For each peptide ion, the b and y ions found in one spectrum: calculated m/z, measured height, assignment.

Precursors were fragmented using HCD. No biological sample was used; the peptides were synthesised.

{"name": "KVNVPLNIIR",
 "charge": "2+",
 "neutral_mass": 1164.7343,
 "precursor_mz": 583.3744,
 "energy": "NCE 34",
 "peak_list": {"175.119": [140, "y1"],"228.171": [70, "b2"],"288.203": [20, "y2"],"342.214": [50, "b3"],"363.237": [30, "y6(2+)"],"401.287": [10, "y3"],"441.282": [120, "b4"],"515.330": [20, "y4"],"628.414": [30, "y5"],"725.467": [999, "y6"],"824.535": [130, "y7"],"938.578": [549, "y8"],"1037.647": [200, "y9"]}}

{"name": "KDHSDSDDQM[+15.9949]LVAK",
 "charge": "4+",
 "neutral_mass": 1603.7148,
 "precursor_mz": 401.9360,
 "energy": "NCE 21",
 "peak_list": {"147.113": [240, "y1"],"159.113": [20, "y3(2+)"],"191.098": [20, "b3(2+)"],"215.655": [30, "y4(2+)"],"218.150": [500, "y2"],"244.129": [10, "b2"],"289.173": [60, "y5(2+)"],"292.127": [50, "b5(2+)"],"317.218": [639, "y3"],"335.643": [30, "b6(2+)"],"343.469": [60, "b9(3+)"],"353.202": [40, "y6(2+)"],"381.188": [80, "b3"],"392.480": [330, "b10(3+)"],"393.157": [270, "b7(2+)"],"430.302": [829, "y4"],"450.670": [889, "b8(2+)"],"468.220": [10, "b4"],"514.699": [999, "b9(2+)"],"577.338": [280, "y5"],"583.247": [30, "b5"],"588.217": [500, "b10(2+)"],"644.759": [80, "b11(2+)"],"670.279": [10, "b6"],"694.293": [10, "b12(2+)"],"785.306": [30, "b7"],"900.333": [40, "b8"],"1028.392": [10, "b9"]}}

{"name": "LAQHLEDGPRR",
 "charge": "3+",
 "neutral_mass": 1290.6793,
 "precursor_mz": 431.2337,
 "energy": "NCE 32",
 "peak_list": {"175.119": [300, "y1"],"185.128": [100, "b2"],"243.151": [999, "y4(2+)"],"300.664": [80, "y5(2+)"],"313.187": [20, "b3"],"365.186": [90, "y6(2+)"],"421.728": [350, "y7(2+)"],"450.246": [40, "b4"],"485.294": [290, "y4"],"490.257": [639, "y8(2+)"],"554.286": [220, "y9(2+)"],"563.330": [20, "b5"],"589.805": [370, "y10(2+)"],"600.321": [30, "y5"],"729.364": [20, "y6"],"807.400": [40, "b7"],"842.448": [20, "y7"]}}

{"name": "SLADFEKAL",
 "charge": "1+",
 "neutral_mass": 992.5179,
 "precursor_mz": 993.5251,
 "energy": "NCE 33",
 "peak_list": {"201.123": [879, "b2"],"272.160": [310, "b3"],"331.234": [819, "y3"],"387.187": [999, "b4"],"460.277": [150, "y4"],"534.256": [380, "b5"],"607.345": [110, "y5"],"663.298": [280, "b6"],"791.393": [100, "b7"],"793.409": [110, "y7"],"862.430": [879, "b8"]}}

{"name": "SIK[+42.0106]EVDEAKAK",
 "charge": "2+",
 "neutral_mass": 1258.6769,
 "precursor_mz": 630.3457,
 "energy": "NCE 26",
 "peak_list": {"147.113": [40, "y1"],"201.123": [110, "b2"],"218.150": [100, "y2"],"346.245": [30, "y3"],"371.229": [230, "b3"],"417.282": [50, "y4"],"500.271": [90, "b4"],"530.288": [999, "y9(2+)"],"546.325": [80, "y5"],"586.830": [70, "y10(2+)"],"599.340": [30, "b5"],"661.352": [170, "y6"],"714.367": [30, "b6"],"760.420": [220, "y7"],"843.409": [10, "b7"],"889.463": [400, "y8"],"914.447": [20, "b8"],"1059.568": [360, "y9"],"1113.579": [40, "b10"]}}

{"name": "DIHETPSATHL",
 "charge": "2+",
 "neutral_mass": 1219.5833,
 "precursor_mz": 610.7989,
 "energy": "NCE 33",
 "peak_list": {"229.118": [20, "b2"],"269.161": [839, "y2"],"366.177": [799, "b3"],"370.208": [200, "y3"],"441.246": [60, "y4"],"476.722": [10, "b9(2+)"],"495.220": [400, "b4"],"496.743": [999, "y9(2+)"],"528.278": [50, "y5"],"545.252": [100, "b10(2+)"],"553.285": [90, "y10(2+)"],"596.267": [350, "b5"],"625.330": [400, "y6"],"726.378": [280, "y7"],"780.352": [20, "b7"],"851.389": [40, "b8"],"855.421": [210, "y8"],"952.437": [90, "b9"],"992.480": [50, "y9"]}}

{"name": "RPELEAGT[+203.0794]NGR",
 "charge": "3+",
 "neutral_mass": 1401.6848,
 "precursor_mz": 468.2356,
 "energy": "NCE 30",
 "peak_list": {"175.119": [270, "y1"],"232.140": [120, "y2"],"254.161": [470, "b2"],"346.183": [250, "y3"],"383.204": [589, "b3"],"496.288": [460, "b4"],"625.330": [999, "b5"],"696.367": [250, "b6"],"753.389": [300, "b7"]}}

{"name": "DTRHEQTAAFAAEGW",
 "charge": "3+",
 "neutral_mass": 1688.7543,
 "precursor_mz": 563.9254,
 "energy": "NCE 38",
 "peak_list": {"205.097": [500, "y1"],"262.119": [400, "y2"],"384.175": [150, "b6(2+)"],"434.699": [330, "b7(2+)"],"470.218": [719, "b8(2+)"],"505.736": [999, "b9(2+)"],"510.242": [40, "b4"],"579.270": [170, "b10(2+)"],"614.789": [80, "b11(2+)"],"639.284": [50, "b5"],"767.343": [30, "b6"],"868.391": [20, "b7"],"939.428": [30, "b8"],"1010.465": [140, "b9"],"1157.533": [30, "b10"],"1228.571": [20, "b11"]}}

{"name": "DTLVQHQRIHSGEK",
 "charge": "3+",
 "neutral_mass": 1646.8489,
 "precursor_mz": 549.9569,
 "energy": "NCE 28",
 "peak_list": {"147.113": [60, "y1"],"217.082": [200, "b2"],"330.166": [140, "b3"],"333.177": [10, "y3"],"413.730": [30, "y7(2+)"],"420.209": [50, "y4"],"429.234": [50, "b4"],"477.759": [110, "y8(2+)"],"489.759": [20, "b8(2+)"],"546.289": [320, "y9(2+)"],"557.268": [30, "y5"],"610.318": [559, "y10(2+)"],"614.831": [30, "b10(2+)"],"659.852": [999, "y11(2+)"],"670.352": [10, "y6"],"686.858": [10, "b12(2+)"],"694.352": [30, "b6"],"716.394": [839, "y12(2+)"],"751.379": [170, "b13(2+)"],"766.918": [20, "y13(2+)"]}}

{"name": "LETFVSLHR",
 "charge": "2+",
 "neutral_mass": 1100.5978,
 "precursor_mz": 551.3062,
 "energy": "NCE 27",
 "peak_list": {"175.119": [143, "y1"],"243.134": [698, "b2"],"306.185": [32, "y5(2+)"],"312.178": [127, "y2"],"344.182": [238, "b3"],"379.719": [63, "y6(2+)"],"425.262": [95, "y3"],"430.243": [650, "y7(2+)"],"491.250": [63, "b4"],"494.764": [190, "y8(2+)"],"512.294": [714, "y4"],"590.318": [32, "b5"],"611.362": [602, "y5"],"758.431": [412, "y6"],"859.478": [999, "y7"],"927.493": [32, "b8"],"988.521": [127, "y8"]}}

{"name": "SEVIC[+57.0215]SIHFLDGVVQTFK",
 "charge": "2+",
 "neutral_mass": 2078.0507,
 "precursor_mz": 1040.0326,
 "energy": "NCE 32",
 "peak_list": {"147.113": [247, "y1"],"217.082": [698, "b2"],"294.181": [354, "y2"],"316.150": [999, "b3"],"395.229": [398, "y3"],"429.234": [311, "b4"],"523.287": [247, "y4"],"589.265": [64, "b5"],"622.356": [269, "y5"],"645.846": [86, "y11(2+)"],"676.297": [97, "b6"],"679.824": [107, "b12(2+)"],"729.358": [43, "b13(2+)"],"778.446": [494, "y7"],"825.919": [183, "y14(2+)"],"882.461": [150, "y15(2+)"],"893.473": [215, "y8"],"926.440": [279, "b8"],"931.995": [107, "y16(2+)"],"1006.557": [333, "y9"],"1073.508": [193, "b9"],"1153.625": [354, "y10"],"1186.593": [140, "b10"],"1290.684": [580, "y11"],"1301.620": [193, "b11"],"1358.641": [183, "b12"],"1403.768": [97, "y12"],"1457.709": [236, "b13"],"1490.800": [140, "y13"],"1556.778": [183, "b14"],"1650.831": [150, "y14"],"1684.836": [43, "b15"]}}

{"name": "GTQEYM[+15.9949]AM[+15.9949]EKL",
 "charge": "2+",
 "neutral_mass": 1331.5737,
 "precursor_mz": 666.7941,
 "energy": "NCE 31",
 "peak_list": {"132.102": [90, "y1"],"159.076": [390, "b2"],"260.197": [390, "y2"],"287.135": [230, "b3"],"389.239": [170, "y3"],"416.178": [320, "b4"],"459.209": [200, "y7(2+)"],"536.275": [220, "y4"],"587.760": [170, "y9(2+)"],"607.312": [589, "y5"],"754.347": [599, "y6"],"917.411": [999, "y7"],"1046.453": [859, "y8"],"1174.512": [200, "y9"]}}